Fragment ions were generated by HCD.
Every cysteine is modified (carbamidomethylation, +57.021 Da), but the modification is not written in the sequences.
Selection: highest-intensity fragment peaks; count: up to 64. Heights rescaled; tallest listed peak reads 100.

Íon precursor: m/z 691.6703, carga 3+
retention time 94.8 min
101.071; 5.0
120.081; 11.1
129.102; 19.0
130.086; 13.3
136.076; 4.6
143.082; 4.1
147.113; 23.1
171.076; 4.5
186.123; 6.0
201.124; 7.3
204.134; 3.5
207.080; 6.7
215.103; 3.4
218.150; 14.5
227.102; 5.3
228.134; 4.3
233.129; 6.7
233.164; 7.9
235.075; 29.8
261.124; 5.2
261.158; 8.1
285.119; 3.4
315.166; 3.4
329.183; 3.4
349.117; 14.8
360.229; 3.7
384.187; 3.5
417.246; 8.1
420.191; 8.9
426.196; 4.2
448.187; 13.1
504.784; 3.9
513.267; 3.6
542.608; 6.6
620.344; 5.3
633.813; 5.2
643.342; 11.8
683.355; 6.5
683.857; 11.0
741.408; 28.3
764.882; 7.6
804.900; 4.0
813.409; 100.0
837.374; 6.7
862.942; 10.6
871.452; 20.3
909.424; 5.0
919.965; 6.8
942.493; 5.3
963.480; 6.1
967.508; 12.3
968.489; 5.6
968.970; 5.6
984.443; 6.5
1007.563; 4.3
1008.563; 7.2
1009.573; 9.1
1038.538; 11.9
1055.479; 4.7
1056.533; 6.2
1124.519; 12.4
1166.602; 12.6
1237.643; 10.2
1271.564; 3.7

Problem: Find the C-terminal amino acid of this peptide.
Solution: K, lysine.

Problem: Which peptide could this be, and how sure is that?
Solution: M[Oxidation]SNVPYVMNRGSTPYGGVK 99%

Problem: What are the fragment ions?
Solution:
y15 2+: 813.409
b2: 235.075
y1: 147.113
y1-H2O: 129.102
b3: 349.117
y1-NH3: 130.086
b4: 448.187
y16 2+: 862.942
a4: 420.191
y14 2+: 764.882
y17 2+: 919.965
a2: 207.080
int(PY-CO): 233.129
y13 2+: 683.355
y18 2+: 963.480
y6: 620.344
int(PY): 261.124
y12 2+: 633.813
Imm-Y: 136.076
b2-CH4SO: 171.076
y15-NH3 2+: 804.900
b4-CH4SO: 384.187
b3-CH4SO: 285.119